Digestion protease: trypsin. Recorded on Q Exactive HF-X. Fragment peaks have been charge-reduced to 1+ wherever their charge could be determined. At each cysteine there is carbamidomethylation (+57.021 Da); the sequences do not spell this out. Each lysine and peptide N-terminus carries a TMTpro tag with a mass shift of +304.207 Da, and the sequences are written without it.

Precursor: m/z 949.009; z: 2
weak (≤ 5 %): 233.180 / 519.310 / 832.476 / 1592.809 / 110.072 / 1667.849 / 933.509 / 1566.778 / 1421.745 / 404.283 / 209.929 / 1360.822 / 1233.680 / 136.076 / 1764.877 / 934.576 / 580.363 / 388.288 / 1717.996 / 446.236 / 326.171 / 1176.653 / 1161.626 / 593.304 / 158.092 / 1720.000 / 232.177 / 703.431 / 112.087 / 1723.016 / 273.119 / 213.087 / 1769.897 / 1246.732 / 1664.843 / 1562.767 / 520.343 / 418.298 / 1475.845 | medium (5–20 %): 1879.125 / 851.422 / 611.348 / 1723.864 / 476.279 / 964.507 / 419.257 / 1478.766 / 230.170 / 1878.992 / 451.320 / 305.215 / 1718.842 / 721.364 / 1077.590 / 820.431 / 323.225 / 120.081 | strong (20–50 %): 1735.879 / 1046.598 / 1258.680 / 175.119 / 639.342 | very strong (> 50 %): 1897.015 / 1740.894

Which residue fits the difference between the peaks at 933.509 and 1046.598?
Observed 113.089, residue mass 113.084, matched to leucine or isoleucine (L/I).

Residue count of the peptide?
It contains 15 residues.

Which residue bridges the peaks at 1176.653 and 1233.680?
With a residue mass of 57.021, glycine (G) matches the gap of 57.027.

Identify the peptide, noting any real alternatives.
1. NGYPDLIVGAFGVDR 99%

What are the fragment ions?
* 1897.02 = precursor
* 1046.60 = y10
* 1258.68 = y12
* 175.12 = y1
* 639.34 = b3
* 851.42 = b5
* 611.35 = a3
* 476.28 = b2
* 964.51 = b6
* 419.26 = b1
* 1478.77 = y14
* 305.22 = whole tag
* 721.36 = y7
* 1077.59 = b7
* 820.43 = y8
* 120.08 = imm F
* 933.51 = y9
* 1421.75 = y13
* 1233.68 = b9
* 136.08 = imm Y
* 446.24 = y4
* 326.17 = int(PDL)
* 1176.65 = b8
* 1161.63 = y11
* 593.30 = y5
* 158.09 = y1-NH3
* 112.09 = imm R-NH3
* 273.12 = y2-NH3

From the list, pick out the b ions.
b1, b2, b3, b5, b6, b7, b8 and b9.